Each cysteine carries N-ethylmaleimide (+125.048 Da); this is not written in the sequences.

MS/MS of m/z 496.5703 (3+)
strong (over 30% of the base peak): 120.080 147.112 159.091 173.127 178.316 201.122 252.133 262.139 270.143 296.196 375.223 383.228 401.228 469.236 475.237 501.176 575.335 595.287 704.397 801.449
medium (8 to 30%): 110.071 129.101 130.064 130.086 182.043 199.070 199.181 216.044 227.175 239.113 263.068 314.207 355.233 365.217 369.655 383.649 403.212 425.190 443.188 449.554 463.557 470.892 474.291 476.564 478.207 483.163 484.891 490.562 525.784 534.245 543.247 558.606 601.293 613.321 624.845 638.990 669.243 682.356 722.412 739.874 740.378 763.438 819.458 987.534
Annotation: -
Leading candidate: unassigned
Measured neutral mass: 1486.689 Da

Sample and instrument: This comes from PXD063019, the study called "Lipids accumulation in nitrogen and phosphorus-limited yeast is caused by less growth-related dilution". The study's record names Yarrowia lipolytica and Rhodotorula toruloides. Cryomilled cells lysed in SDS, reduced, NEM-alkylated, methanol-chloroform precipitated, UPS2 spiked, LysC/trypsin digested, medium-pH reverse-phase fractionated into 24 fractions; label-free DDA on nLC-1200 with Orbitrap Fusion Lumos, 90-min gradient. Recorded for this sample: strain: IFO0880; material: cells; method: label-free data-dependent acquisition, Orbitrap Fusion Lumos. Cleaved with trypsin. Ions fragmented via HCD.